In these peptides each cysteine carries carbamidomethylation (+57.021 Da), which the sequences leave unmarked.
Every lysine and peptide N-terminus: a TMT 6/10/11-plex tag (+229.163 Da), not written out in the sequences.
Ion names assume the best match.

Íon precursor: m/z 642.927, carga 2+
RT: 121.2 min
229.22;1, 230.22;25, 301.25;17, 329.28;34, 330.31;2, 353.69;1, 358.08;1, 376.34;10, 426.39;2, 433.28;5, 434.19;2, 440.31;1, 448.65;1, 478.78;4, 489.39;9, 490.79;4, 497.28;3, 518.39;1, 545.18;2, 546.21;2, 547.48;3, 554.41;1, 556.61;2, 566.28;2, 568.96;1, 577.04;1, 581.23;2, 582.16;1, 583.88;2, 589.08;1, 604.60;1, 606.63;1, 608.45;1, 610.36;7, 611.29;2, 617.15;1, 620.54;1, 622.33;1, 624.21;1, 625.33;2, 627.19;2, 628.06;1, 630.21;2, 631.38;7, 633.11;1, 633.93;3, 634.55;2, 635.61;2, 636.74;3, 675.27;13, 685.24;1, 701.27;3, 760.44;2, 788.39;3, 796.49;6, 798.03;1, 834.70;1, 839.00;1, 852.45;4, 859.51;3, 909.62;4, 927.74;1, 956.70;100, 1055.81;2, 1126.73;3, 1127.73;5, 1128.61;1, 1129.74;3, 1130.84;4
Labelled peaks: 376.34 y1 | 489.39 y2 | 675.27 y3 | 788.39 y4 | 859.51 y5 | 956.70 y6 | 478.78 y6++ | 329.28 b1 | 497.28 b3 | 610.36 b4 | 796.49 b5 | 909.62 b6 | 301.25 a1 | 633.93 p-H2O++ | 611.29 b4 13C
Peptide: VPALWLK, probability 99%
Modifications: only the fixed ones
Chemical formula: C58[13C]8H107N11[15N]2O12
Calculated mass: 1283.8371 Da
Backbone bonds with an ion: 6 of 6
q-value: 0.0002
Protein: Dynein-1-beta heavy chain (PAPYR_7517, A0ABQ8UCW4)
Protein positions: 845-851
Precursor neutral mass: 1283.839 Da

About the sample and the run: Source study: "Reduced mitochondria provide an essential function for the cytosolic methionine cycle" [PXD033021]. The sample derives from Paratrimastix pyriformis. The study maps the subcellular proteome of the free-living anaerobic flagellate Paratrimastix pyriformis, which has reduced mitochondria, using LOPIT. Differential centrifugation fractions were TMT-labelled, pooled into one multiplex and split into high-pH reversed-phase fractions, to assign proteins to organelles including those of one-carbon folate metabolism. Sample conditions: material: cells; tmt channels: differential centrifugation subcellular fractions (LOPIT). For digestion, trypsin was used. Measured on Orbitrap Fusion (CID). Fragment masses are of low resolution, good to about 0.5 m/z.